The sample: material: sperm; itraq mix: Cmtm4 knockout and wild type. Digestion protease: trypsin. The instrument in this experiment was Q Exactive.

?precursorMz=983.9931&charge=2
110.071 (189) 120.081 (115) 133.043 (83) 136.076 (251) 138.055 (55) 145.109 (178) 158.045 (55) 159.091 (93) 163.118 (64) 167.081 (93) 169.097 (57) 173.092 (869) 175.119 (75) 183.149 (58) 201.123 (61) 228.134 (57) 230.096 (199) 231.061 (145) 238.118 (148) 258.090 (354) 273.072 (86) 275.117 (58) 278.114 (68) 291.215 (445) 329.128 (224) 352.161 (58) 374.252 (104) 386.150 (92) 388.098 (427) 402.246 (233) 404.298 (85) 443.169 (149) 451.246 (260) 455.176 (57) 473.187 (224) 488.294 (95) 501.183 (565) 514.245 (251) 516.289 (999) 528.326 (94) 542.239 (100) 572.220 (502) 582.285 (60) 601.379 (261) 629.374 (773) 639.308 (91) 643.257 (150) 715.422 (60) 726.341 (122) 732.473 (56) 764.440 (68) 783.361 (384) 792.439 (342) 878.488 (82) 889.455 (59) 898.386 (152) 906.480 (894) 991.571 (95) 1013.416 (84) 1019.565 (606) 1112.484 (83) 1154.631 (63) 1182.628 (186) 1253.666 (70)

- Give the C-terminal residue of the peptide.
  Glycine, symbol G.

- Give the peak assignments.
  133.043	imm. C(cam)
136.076	imm. Y
145.109	cleaved tag
169.097	int. AP
173.092	y2
228.134	int. LN
230.096	int. PC(cam)-CO
258.090	int. PC(cam)
278.114	int. YN
329.128	int. APC(cam)
374.252	a3
386.150	int. PC(cam)AG
402.246	b3
443.169	int. PC(cam)AGG
488.294	a4
516.289	b4
542.239	int. PC(cam)AGGV
601.379	a5
629.374	b5
764.440	a6
792.439	b6
878.488	a7
889.455	b7-NH3
906.480	b7
991.571	a8
1019.565	b8
1154.631	a9
1182.628	b9
1253.666	b10

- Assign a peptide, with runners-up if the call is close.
  (itraq4)-SGLNIYNLYAPC(cam)AGGVPG
Reliability: 99%

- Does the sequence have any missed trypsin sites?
  Zero.